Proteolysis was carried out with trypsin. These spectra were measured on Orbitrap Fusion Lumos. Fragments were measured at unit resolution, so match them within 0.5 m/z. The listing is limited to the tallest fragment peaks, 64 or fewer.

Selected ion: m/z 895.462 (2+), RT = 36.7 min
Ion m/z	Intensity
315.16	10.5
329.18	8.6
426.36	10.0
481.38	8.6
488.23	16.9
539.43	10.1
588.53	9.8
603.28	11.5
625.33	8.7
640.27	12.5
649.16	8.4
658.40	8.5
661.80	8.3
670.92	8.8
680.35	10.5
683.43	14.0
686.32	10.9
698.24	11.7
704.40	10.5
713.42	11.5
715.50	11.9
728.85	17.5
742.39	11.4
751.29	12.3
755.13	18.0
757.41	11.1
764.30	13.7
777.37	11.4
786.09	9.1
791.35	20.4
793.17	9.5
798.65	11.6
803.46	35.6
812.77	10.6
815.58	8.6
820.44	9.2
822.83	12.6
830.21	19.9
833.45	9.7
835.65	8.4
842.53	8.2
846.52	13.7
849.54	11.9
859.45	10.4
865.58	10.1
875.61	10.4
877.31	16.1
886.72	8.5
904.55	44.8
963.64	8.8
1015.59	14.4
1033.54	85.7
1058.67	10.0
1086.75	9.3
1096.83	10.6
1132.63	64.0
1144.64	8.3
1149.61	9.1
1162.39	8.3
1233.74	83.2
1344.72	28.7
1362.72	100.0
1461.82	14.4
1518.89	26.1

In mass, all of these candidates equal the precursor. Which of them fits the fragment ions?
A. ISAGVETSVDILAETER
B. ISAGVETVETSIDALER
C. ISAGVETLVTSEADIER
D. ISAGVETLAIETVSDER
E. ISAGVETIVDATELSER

B, that is, ISAGVETVETSIDALER. Series b and y, matched ions: 7 for A, 14 for B, 9 for C, 9 for D and 7 for E.

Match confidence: high
Annotated peaks: 488.23 -> y4 | 603.28 -> y5 | 803.46 -> y7 | 904.55 -> y8 | 1033.54 -> y9 | 1132.63 -> y10 | 1233.74 -> y11 | 1362.72 -> y12 | 1461.82 -> y13 | 1518.89 -> y14 | 329.18 -> b4 | 658.40 -> b7 | 757.41 -> b8 | 1015.59 -> y9-18 | 1344.72 -> y12-18 | 886.72 -> parent-18(2+)